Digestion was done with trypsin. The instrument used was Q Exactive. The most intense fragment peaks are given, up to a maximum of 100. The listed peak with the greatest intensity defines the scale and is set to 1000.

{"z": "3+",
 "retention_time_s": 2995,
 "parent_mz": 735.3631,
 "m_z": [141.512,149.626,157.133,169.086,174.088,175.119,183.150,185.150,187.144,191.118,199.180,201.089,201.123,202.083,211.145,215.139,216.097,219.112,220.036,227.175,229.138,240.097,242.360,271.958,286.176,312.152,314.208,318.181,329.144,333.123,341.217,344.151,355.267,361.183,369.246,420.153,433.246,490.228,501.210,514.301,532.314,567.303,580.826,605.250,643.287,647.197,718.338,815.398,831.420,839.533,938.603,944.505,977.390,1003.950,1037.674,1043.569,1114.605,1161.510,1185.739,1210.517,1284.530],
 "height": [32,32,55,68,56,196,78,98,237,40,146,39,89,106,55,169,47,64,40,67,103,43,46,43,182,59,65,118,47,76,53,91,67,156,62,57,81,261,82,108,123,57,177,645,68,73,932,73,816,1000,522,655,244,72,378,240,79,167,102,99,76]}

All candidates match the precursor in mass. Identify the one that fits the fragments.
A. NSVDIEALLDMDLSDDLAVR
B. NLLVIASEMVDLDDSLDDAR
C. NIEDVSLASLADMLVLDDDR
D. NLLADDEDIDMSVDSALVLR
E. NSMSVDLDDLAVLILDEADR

E
b and y ions matched: 2 for A, 3 for B, 1 for C, 2 for D and 14 for E.

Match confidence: firm, 99%
Ion assignments:
174.09	a2
175.12	y1
199.18	int LI-CO
201.09	int EA
202.08	b2
227.18	int LI
333.12	b3
361.18	y3
420.15	b4
490.23	y4
501.21	b5-H2O
605.25	y5
718.34	y6
831.42	y7
944.51	y8
977.39	b9
1043.57	y9
1114.61	y10
1161.51	b11
Probably co-isolated: TLAFVVPLVEILR/2 at m/z 735.46, with b2 215.14, b3 286.18, b4 433.25, b5 532.31, y7 839.53, y8 938.60, y9 1037.67